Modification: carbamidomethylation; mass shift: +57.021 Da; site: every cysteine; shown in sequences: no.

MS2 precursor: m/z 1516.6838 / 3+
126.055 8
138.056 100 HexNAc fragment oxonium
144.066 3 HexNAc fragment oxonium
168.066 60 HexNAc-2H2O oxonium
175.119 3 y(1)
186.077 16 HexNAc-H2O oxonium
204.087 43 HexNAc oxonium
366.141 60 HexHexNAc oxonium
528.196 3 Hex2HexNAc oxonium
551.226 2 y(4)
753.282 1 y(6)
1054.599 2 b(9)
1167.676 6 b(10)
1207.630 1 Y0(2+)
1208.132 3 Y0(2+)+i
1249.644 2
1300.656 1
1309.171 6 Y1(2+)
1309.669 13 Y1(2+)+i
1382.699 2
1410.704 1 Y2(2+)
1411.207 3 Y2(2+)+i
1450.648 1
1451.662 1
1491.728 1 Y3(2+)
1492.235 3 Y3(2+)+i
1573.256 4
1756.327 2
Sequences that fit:
* KIESINQQLLPLGNISDNM(+15.99)DR with an N-glycan of about 2134 Da, composition not settled - very likely

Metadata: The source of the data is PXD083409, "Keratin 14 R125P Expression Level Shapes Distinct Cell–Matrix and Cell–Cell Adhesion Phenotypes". The sample under study is from Homo sapiens. Recorded for this sample: material: integrin adhesion complexes from keratinocytes; time: 72 h culture; extract: DTBP-crosslinked integrin adhesion complex isolation, in-gel trypsin digestion. Enzymatic digestion was performed using trypsin. Acquired on Q Exactive HF.